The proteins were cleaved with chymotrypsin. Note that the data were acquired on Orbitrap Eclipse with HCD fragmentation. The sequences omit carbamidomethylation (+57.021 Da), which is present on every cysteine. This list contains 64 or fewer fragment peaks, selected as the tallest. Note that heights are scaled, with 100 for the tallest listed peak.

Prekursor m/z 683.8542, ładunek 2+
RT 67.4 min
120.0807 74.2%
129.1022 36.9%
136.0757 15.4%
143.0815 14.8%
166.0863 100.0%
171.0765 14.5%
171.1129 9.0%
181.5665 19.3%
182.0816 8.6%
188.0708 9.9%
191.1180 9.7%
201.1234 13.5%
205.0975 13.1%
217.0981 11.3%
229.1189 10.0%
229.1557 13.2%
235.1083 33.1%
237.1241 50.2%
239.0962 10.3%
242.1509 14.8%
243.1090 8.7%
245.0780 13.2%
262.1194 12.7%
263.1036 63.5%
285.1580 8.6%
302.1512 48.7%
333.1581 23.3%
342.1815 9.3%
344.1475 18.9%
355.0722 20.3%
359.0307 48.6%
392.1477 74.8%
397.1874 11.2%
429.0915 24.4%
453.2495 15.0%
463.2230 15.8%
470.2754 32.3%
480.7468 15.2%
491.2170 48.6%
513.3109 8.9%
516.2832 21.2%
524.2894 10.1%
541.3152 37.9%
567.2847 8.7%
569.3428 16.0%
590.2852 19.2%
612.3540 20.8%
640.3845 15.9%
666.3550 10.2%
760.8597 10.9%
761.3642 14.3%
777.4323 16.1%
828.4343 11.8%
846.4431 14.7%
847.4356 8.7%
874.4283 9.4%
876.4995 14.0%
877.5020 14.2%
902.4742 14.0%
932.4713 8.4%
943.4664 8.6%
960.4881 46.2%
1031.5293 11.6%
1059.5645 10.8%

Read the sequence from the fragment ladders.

With m/z 683.8542 and charge 2+, the precursor has a neutral mass of 1365.694 Da.

The y-ion series, read from the C-terminus, with a start of 19.018 (water plus a proton):
y1 166.0863: +147.0685 = F
y2 237.1241: +71.0378 = A
y 777.4323: +540.3082 = a gap that this step does not resolve
y 876.4995: +99.0672 = V
Remainder from the last y ion to MH+: 490.20 = a gap that this step does not resolve

b series, read from the N-terminus, beginning at a proton (1.007):
b2 263.1036: +262.0963 = possibly D + F, or M + M (order not shown)
b3 392.1477: +129.0441 = E
b4 491.2170: +99.0693 = V
b5 590.2852: +99.0682 = V
b7 846.4431: +256.1579 = possibly K + Q (order not shown)
b8 960.4881: +114.0450 = N
b9 1059.5645: +99.0764 = V
Interval from the last b ion to the full peptide (MH+ less H2O): 289.13 = a gap that this step does not resolve

b 1059.5645 plus y 237.1241 differs from the neutral mass plus two protons by 71.02 = A

Combined: (262.0963 Da)EVV(256.1579 Da)NVAAF. These steps give only the mass of each gap.

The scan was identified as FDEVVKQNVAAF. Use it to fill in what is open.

FD weighs 262.095, for the gap of 262.0963.
KQ weighs 256.154, for the gap of 256.1579.
Total: 1365.693 Da calculated, 1365.694 Da from the precursor.

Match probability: 0.99
Fragment assignments:
immonium F: 120.0807
internal AA: 143.0815
y1: 166.0863
internal VA: 171.1129
internal EV-CO: 201.1234
internal EV: 229.1189
a2: 235.1083
y2: 237.1241
internal VAA: 242.1509
internal QN: 243.1090
internal DE: 245.0780
b2: 263.1036
internal NVA: 285.1580
internal QNV: 342.1815
internal DEV: 344.1475
b3: 392.1477
a4: 463.2230
internal VKQN: 470.2754
b8²⁺: 480.7468
b4: 491.2170
b5: 590.2852
y7: 777.4323
b7-H2O: 828.4343
b7: 846.4431
y8: 876.4995
y8 13C: 877.5020
b8-NH3: 943.4664
b8: 960.4881
b9: 1059.5645